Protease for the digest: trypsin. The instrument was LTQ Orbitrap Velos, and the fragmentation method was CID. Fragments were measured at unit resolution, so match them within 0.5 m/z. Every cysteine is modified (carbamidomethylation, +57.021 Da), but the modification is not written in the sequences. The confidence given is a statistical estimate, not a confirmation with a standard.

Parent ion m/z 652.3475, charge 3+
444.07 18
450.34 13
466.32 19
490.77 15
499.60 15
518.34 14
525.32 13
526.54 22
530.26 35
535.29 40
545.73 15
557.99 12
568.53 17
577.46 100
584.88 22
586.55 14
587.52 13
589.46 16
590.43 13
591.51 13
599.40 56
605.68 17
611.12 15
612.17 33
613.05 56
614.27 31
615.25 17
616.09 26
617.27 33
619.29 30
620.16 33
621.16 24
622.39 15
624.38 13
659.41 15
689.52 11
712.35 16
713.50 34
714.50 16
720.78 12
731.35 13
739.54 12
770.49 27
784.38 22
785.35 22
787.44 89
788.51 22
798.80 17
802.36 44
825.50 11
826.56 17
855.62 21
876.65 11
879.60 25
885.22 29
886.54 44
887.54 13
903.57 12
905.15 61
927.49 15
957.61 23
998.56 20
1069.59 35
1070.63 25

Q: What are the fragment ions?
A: {"450.34": "b9 2+", "530.26": "y5", "535.29": "b11 2+", "577.46": "y11 2+", "584.88": "b12 2+", "613.05": "y12 2+", "659.41": "y6", "713.50": "b14 2+", "731.35": "b7", "770.49": "b15 2+ or y7-NH3", "784.38": "b8-H2O", "787.44": "y7", "788.51": "y7 13C", "802.36": "b8", "855.62": "b17 2+", "885.22": "y17 2+", "886.54": "y8", "887.54": "y8 13C", "905.15": "b18 2+", "957.61": "y9", "998.56": "b10", "1069.59": "b11", "1070.63": "b11 13C"}

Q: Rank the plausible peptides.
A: SVSQNSQAPVAVQENGLVK
Chance of being right: 0.99

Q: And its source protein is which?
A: Malate dehydrogenase [NADP], chloroplastic (At5g58330, Q8H1E2), residues 54 to 72.